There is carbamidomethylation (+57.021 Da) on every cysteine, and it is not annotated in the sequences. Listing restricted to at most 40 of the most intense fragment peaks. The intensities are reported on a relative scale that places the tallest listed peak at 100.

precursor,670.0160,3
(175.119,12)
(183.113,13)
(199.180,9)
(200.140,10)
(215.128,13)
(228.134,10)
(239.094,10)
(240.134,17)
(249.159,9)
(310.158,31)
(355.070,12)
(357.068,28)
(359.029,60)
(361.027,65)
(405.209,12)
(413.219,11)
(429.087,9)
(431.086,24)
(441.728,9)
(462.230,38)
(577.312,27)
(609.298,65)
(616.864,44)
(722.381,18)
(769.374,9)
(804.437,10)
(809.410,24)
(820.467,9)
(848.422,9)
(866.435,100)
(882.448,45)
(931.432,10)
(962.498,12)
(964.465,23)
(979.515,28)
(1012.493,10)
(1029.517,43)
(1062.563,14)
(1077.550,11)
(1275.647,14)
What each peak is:
405.21: y4
462.23: y5 +G
609.30: y6 +F
722.38: y7 +L
809.41: y8 +S
866.44: y9 +G
979.52: y10 +L
413.22: b5^2
882.45: b6 +G
441.73: b6^2
1029.52: b7 +F
848.42: y9-H2O
962.50: y10-NH3
1012.49: b7-NH3
Peptide call: LTQQK[Biotin]GFLGSLFGGSNK
Confidence: likely, 80%

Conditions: The sample originates from Drosophila melanogaster. Sample details: material: ovary; extract: streptavidin-enriched biotinylated peptides. Proteolysis: trypsin. Instrument = Orbitrap Eclipse; fragmentation = HCD.